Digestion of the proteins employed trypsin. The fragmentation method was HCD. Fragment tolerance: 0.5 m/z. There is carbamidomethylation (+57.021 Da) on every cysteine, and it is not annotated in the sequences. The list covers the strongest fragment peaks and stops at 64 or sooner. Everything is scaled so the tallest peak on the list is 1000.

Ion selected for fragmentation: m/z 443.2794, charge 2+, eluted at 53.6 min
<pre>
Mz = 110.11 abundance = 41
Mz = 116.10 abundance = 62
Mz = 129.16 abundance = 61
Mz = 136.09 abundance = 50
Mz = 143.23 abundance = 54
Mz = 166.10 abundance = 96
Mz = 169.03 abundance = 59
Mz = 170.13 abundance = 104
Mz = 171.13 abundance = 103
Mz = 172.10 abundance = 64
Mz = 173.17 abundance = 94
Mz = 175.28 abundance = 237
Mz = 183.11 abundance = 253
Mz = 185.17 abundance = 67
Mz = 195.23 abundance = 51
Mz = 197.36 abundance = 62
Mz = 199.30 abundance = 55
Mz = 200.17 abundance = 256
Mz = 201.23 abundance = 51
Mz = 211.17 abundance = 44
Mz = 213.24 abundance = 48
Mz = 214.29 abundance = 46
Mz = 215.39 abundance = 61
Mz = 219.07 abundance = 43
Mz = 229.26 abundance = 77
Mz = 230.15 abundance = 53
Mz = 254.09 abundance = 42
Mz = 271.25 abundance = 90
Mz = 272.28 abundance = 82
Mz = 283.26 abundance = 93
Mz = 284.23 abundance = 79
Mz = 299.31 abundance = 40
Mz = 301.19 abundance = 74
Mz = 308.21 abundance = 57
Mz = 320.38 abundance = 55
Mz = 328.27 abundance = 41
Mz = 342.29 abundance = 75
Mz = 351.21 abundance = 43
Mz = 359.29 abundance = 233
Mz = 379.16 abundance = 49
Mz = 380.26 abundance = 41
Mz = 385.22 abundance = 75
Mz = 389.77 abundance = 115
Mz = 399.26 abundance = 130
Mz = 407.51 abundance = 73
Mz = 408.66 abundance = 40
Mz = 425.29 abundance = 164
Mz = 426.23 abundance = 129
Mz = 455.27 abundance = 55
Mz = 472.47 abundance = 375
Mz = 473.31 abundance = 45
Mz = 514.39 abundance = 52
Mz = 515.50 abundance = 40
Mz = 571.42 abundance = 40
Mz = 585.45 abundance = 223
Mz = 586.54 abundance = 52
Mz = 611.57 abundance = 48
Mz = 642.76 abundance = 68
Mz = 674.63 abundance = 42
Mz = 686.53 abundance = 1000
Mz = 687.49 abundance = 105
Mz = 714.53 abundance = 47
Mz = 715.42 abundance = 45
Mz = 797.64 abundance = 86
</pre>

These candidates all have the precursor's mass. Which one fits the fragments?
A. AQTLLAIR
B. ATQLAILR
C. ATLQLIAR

Option A.

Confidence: near certain
Ions assigned: y1 at 175.28, y3 at 359.29, y4 at 472.47, y5 at 585.45, y6 at 686.53, b2 at 200.17, b3 at 301.19, y2-NH3 at 271.25, y3-NH3 at 342.29, y7-NH3 at 797.64, b2-NH3 at 183.11, b3-H2O at 283.26, y4 isotope at 473.31, y5 isotope at 586.54, y6 isotope at 687.49